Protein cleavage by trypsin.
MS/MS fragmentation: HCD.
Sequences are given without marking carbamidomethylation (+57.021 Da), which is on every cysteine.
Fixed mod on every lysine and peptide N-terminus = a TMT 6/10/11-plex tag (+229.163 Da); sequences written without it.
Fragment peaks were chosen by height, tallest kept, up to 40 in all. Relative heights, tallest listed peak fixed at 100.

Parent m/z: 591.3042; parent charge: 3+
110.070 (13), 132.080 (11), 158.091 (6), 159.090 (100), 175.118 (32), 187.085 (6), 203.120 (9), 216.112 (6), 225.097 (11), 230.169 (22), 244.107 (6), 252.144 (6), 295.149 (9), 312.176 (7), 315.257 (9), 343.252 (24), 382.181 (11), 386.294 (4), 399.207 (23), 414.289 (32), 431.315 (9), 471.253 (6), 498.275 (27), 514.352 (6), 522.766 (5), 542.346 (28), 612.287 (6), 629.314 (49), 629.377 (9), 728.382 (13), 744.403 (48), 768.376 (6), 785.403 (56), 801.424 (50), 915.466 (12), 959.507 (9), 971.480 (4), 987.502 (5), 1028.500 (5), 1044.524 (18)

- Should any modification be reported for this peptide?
  Yes. On the peptide: deamidation on N5.

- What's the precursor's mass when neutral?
  Take the m/z, subtract 1.00728, multiply what remains by 3, and you get 1770.891 Da.

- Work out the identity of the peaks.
  - 175.12: y1+
- 312.18: y2+
- 399.21: y3+
- 498.28: y4+
- 629.31: y5+
- 728.38: y6+
- 785.40: y7+
- 971.48: y8+
- 1028.50: y9+
- 343.25: b1+
- 414.29: b2+
- 542.35: b3+
- 629.38: b4+
- 744.40: b5+
- 801.42: b6+
- 987.50: b7+
- 1044.52: b8+
- 158.09: y1-NH3+
- 295.15: y2-NH3+
- 382.18: y3-NH3+
- 612.29: y5-NH3+
- 768.38: y7-NH3+
- 315.26: a1+
- 386.29: a2+
- 514.35: a3+
- 959.51: a7+
- 216.11: internal-GW-CO
- 225.10: internal-SH
- 244.11: internal-GW
- 110.07: H immonium
- 159.09: W immonium
- 230.17: cleaved tag

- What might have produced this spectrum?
  LAQSN(+0.98)GWGVMVSHR - 0.99